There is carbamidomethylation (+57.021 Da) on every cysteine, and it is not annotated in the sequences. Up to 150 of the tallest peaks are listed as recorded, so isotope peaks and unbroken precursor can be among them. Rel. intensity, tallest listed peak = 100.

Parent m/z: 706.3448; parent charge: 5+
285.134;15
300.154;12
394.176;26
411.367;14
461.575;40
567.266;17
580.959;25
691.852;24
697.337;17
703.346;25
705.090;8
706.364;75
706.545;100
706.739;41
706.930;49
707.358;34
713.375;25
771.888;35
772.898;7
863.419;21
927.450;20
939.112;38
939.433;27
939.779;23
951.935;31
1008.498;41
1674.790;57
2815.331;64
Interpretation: HFAATGKPLFSSHMIDLSEESLHENIEICSK
Chance of being right: 90%
Mods: only the fixed ones
Elemental formula: C154H239N41O50S2
Error: +0.4 ppm
Explained intensity: 40%
Bond coverage: 8 of 30
Precursor neutral mass: 3526.688 Da
Residues the ladder does not order: H1-F2, A3-K7, P8-M14, S18-E24, N25-I28, C29-K31
Explained peaks: 285.134 is b2, 394.176 is y3, 567.266 is b6-H2O, 580.959 is b16+++, 713.375 is b7, 863.419 is y7, 939.112 is y24+++, 951.935 is y16++, 1008.498 is y17++, 1674.790 is y14, 2815.331 is y24

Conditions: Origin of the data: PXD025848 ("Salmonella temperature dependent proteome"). The sample under study is from Salmonella enterica subsp. enterica serovar Typhimurium str. 14028S. The proteins had been digested by trypsin. The spectra were recorded on Q Exactive.